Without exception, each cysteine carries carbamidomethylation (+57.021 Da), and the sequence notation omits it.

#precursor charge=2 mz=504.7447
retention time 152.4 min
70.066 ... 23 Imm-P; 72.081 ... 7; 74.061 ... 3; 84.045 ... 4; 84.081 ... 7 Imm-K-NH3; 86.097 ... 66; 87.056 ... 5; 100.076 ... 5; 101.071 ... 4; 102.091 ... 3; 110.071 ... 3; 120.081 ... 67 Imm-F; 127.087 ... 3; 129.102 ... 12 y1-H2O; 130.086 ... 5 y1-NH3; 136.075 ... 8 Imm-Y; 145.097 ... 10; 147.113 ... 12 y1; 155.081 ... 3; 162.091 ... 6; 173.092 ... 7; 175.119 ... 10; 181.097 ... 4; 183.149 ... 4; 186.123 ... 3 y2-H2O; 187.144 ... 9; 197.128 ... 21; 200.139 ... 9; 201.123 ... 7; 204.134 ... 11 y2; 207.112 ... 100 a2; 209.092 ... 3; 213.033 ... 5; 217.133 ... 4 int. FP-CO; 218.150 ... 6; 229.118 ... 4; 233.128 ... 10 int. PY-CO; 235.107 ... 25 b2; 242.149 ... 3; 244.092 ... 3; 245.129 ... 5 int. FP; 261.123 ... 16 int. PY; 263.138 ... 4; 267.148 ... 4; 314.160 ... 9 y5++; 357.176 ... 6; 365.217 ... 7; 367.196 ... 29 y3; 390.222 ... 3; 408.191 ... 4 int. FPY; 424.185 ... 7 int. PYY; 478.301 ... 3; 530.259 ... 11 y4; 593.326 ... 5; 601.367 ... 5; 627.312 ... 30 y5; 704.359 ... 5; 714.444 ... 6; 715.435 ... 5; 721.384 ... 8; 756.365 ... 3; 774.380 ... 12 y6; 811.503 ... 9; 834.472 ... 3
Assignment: SFFPYYGK [high]
Mass error: -0.4 ppm
Bond coverage: 6 of 7
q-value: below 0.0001
Probably mixed in: ATIQDIFAK/2 at m/z 503.78, with b2 (173.092) | y2 (218.150) | y3 (365.217) | y4 (478.301) | y5 (593.326) | y6 (721.384) | y7 (834.472)

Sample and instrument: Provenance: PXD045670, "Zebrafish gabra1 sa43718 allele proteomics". Taxon: Danio rerio. Experimental condition: material: whole brain homogenate. Cleavage enzyme: trypsin. Source instrument: Q Exactive.